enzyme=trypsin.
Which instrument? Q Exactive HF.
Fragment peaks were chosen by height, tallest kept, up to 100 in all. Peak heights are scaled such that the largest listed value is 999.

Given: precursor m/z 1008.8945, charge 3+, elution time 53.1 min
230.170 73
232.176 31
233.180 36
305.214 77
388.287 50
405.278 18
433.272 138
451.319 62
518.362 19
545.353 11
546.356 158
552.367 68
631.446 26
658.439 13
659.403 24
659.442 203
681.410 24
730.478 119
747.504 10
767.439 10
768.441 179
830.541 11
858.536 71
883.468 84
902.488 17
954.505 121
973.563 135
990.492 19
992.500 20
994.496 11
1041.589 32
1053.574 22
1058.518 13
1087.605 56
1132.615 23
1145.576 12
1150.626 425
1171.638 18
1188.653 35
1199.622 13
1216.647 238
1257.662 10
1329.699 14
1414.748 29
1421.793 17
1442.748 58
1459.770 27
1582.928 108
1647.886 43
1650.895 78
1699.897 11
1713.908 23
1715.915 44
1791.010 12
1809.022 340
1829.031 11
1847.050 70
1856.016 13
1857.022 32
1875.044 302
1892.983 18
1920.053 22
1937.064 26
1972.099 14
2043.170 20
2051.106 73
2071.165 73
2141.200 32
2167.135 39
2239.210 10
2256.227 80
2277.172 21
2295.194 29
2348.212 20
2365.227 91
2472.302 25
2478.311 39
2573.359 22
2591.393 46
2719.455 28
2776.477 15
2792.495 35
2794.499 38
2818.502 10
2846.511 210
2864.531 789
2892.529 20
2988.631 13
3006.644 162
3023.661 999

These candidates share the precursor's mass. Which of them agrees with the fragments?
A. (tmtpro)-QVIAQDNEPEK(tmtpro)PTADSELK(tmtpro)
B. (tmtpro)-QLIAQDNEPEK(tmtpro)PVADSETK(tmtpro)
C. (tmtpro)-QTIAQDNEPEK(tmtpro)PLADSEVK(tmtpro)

B
b and y ions matched to peaks: 2 for A, 24 for B and 2 for C.

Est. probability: 0.99
Ion assignments:
451.32	y1
552.37	y2
681.41	y3
768.44	y4
883.47	y5
954.51	y6
1053.57	y7
1150.63	y8
1582.93	y9
1809.02	y11
2167.14	y14
2295.19	y15
433.27	b1
546.36	b2
659.44	b3
730.48	b4
858.54	b5
973.56	b6
1087.61	b7
1216.65	b8
1442.75	b10
1875.04	b11
1972.10	b12
2071.17	b13
1132.62	y8-H2O
1791.01	y11-H2O
1920.05	y12-H2O
2277.17	y15-H2O
2348.21	y16-H2O
1199.62	b8-NH3
1857.02	b11-H2O
2239.21	b15-H2O
405.28	a1
518.36	a2
631.45	a3
830.54	a5
1188.65	a8
1414.75	a10
1847.05	a11
2043.17	a13
659.40	int. PEK(tmtpro)
305.21	cleaved tag